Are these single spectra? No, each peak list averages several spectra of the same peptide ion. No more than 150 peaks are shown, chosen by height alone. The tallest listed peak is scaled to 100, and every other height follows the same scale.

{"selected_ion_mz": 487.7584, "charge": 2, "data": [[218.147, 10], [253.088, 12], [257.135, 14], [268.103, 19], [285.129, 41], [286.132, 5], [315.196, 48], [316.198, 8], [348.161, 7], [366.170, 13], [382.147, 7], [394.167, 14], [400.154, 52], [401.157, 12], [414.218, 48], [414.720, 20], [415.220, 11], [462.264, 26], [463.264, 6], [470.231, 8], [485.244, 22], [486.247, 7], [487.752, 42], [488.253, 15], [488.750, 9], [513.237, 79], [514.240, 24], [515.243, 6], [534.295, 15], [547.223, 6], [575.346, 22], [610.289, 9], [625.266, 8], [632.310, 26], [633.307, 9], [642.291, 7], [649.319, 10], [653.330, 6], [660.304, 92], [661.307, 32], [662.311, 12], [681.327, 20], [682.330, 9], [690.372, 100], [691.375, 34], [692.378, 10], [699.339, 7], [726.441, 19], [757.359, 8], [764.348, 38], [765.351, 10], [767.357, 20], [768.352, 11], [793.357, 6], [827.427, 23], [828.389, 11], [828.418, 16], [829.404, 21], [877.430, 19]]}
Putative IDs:
- FHDLFPAK (confidence 99%)
Modified residues: none
Chemical formula: C48H67N11O11
Monoisotopic mass: 973.5022 Da
Share of listed intensity explained: 77%
Fragment annotation: 218.147 is y2 | 253.088 is int. HD | 257.135 is a2 | 285.129 is b2 | 286.132 is b2 isotope | 315.196 is y3 | 316.198 is y3 isotope | 366.170 is int. HDL | 382.147 is b3-H2O | 400.154 is b3 | 401.157 is b3 isotope | 414.218 is y7++ | 414.720 is y7++ isotope | 415.220 is y7++ 2nd isotope | 462.264 is y4 | 463.264 is y4 isotope | 485.244 is a4 | 486.247 is a4 isotope | 487.752 is precursor++ | 488.253 is precursor++ isotope | 488.750 is precursor++ 2nd isotope | 513.237 is b4 | 514.240 is b4 isotope | 515.243 is b4 2nd isotope | 575.346 is y5 | 632.310 is a5 | 633.307 is a5 isotope | 642.291 is b5-H2O | 660.304 is b5 | 661.307 is b5 isotope | 662.311 is b5 2nd isotope | 690.372 is y6 | 691.375 is y6 isotope | 692.378 is y6 2nd isotope | 757.359 is b6 | 827.427 is y7 | 828.389 is b7 | 828.418 is y7 isotope

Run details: The sample under study is from Zea mays. The experiment used CID for fragmentation.